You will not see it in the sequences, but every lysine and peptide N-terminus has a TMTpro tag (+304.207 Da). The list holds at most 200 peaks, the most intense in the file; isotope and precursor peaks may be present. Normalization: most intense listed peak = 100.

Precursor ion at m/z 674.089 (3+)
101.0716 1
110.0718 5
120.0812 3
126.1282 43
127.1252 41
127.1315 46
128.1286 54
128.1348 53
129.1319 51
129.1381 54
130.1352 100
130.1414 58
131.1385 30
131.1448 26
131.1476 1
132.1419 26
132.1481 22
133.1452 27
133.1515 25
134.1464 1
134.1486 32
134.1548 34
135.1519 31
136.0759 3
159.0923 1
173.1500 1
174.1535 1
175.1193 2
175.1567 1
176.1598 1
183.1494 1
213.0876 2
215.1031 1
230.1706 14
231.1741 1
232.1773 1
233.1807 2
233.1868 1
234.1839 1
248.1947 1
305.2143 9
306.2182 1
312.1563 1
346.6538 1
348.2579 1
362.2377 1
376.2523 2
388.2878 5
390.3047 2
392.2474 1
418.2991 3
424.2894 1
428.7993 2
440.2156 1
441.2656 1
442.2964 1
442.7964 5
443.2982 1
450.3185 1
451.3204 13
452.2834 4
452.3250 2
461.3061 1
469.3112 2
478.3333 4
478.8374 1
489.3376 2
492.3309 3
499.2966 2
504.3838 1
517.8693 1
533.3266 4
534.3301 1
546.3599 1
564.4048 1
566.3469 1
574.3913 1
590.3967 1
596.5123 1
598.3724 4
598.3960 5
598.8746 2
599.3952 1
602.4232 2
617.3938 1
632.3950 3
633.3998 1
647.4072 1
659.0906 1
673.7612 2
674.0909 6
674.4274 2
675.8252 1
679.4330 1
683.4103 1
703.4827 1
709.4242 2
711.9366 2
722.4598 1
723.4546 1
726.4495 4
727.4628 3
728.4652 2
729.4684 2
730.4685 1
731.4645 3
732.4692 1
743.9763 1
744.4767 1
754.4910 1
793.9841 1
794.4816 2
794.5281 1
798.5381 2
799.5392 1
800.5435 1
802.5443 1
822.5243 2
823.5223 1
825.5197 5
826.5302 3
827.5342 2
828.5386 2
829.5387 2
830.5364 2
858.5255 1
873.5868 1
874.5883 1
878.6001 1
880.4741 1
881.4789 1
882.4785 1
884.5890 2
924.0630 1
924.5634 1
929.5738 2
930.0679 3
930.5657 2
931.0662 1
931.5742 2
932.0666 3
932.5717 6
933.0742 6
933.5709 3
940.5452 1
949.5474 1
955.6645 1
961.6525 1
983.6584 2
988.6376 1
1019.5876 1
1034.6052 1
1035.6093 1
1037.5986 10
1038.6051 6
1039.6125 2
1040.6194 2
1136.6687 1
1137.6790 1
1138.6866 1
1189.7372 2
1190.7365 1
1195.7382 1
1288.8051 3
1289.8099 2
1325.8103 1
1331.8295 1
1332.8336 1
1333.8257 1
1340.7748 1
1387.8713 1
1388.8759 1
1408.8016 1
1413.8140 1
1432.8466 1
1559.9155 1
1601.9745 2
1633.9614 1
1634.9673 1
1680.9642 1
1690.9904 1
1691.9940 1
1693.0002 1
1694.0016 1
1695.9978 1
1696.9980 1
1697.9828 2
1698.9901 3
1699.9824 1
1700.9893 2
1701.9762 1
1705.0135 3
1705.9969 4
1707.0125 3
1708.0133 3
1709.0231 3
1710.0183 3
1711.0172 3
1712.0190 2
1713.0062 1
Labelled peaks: reporter (130.1352), reporter (130.1414), reporter (129.1381), reporter (128.1286), reporter (128.1348), reporter (129.1319), reporter (127.1315), reporter (126.1282), reporter (127.1252), reporter (134.1548), reporter (134.1486), reporter (135.1519), reporter (131.1385), reporter (133.1452), reporter (132.1419), reporter (131.1448), reporter (133.1515), reporter (132.1481), y1+ (451.3204), y6+ (1037.5986), intact tag (305.2143), p+++ (674.0909), y6+ isotope (1038.6051), y4+ (825.5197), y2+ (598.3960), b2++ (442.7964), b5++ (598.3724), b1+ (452.2834), y3+ (726.4495), y4+ isotope (826.5302), b3++ (492.3309), imm(F) (120.0812), y6+ 2nd isotope (1039.6125), b2+ (884.5890), y4+ 2nd isotope (827.5342), b3+ (983.6584), b7++ (711.9366), y4+ 3rd isotope (828.5386), y1+ isotope (452.3250), p+++ isotope (674.4274), b5++ isotope (598.8746), y3-NH3+ (709.4242), y6+ 3rd isotope (1040.6194), y5+ (940.5452), internal PDVQ (440.2156), a1+ (424.2894), a3+ (955.6645), y2+ isotope (599.3952), y7+ isotope (1137.6790), b5+ (1195.7382), y7+ 2nd isotope (1138.6866), imm(Q) (101.0716), intact tag isotope (306.2182), b2++ isotope (443.2982), reporter (131.1476), y7+ (1136.6687), reporter (134.1464), internal VPD (312.1563), y6-H2O+ (1019.5876)
Interpretation: FKVPDVQFK
Confidence: firm
Close rivals: -
PTMs: only the fixed ones
Elemental formula: C78[13C]21H157N15[15N]6O22
Share of listed intensity explained: 81%
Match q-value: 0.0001
From protein: AHNAK nucleoprotein (Ahnak, E9Q616)
Precursor neutral mass: 2019.245 Da
Stretches of unproven order: none

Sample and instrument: The sample analysed here came from Mus musculus. Sample details: run type: fraction series; material: liver; fraction: 15. The protein sample was treated with trypsin for digestion. Instrument used: Orbitrap Exploris 480. Fragmentation used: HCD.